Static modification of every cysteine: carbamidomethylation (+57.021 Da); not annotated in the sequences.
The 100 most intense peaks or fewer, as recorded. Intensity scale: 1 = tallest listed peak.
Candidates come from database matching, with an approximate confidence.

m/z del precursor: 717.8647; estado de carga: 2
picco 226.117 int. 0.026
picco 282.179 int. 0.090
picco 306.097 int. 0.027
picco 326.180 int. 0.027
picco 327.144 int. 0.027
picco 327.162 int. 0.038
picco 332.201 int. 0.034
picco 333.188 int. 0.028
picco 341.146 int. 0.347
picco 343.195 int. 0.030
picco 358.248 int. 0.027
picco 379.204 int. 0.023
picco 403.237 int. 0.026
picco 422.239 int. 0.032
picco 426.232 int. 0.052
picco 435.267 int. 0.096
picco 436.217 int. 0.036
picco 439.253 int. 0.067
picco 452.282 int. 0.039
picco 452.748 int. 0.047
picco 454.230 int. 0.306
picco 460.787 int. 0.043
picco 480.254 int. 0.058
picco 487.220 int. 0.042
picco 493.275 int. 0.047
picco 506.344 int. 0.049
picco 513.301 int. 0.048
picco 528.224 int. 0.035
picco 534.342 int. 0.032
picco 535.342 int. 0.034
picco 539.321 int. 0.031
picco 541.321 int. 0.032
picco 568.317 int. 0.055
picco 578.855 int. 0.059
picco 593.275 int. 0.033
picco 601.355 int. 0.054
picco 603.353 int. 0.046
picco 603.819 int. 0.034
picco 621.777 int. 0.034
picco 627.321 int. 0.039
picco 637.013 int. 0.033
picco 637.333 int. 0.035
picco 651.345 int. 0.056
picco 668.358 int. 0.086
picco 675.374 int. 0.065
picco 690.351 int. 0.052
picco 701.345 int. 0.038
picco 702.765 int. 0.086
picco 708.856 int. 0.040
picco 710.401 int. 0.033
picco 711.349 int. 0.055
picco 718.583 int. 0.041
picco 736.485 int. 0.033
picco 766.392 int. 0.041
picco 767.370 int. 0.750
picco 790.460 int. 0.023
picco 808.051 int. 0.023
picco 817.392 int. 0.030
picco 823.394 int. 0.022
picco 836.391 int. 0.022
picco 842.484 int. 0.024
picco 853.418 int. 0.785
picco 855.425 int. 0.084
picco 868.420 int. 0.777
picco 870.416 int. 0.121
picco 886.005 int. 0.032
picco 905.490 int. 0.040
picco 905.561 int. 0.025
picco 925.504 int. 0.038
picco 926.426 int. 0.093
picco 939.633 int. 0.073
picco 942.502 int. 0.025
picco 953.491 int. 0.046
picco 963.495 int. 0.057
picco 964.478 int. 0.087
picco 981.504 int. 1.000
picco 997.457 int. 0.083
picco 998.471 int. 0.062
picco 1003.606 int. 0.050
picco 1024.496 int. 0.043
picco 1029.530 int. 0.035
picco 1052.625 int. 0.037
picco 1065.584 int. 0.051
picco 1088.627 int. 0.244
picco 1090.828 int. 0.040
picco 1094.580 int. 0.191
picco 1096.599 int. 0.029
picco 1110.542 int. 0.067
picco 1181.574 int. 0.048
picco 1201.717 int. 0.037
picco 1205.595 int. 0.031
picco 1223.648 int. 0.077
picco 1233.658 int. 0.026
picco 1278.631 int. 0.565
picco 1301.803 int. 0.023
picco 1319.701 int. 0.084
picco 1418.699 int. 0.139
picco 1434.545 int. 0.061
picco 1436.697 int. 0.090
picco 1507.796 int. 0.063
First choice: DPQILTGTETFGR
Confidence: 99%
Mods: none; Elemental formula: C62H99N17O22; Monoisotopic mass: 1433.7151 Da; Error: -0.1 ppm; Intensity explained: 43%; Cleavages seen: 7 of 12; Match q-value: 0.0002; Source protein: Integrin alpha-8 (ITGA8, P53708); Protein positions: 373-385; Neutral mass: 1433.715 Da; Order taken from the database: P2-Q3, G7-E9, F11-R13
Peaks accounted for: y3 at 379.204, y4 at 480.254, y7 at 767.370, y8 at 868.420, y9 at 981.504, y10 at 1094.580, y12 at 1319.701, b3 at 341.146, b4 at 454.230, b6 at 668.358, y9-H2O at 963.495, y9-NH3 at 964.478, y11-NH3 at 1205.595, b4-H2O at 436.217, b6-NH3 at 651.345, a4 at 426.232, p-H2O++ at 708.856, int PQ at 226.117

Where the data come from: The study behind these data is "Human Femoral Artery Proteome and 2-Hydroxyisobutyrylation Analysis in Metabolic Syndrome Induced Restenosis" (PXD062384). Sample organism: Homo sapiens. The digest was prepared with trypsin. Recorded on timsTOF Pro. Charge deconvolution was applied to those fragments whose charge was readable.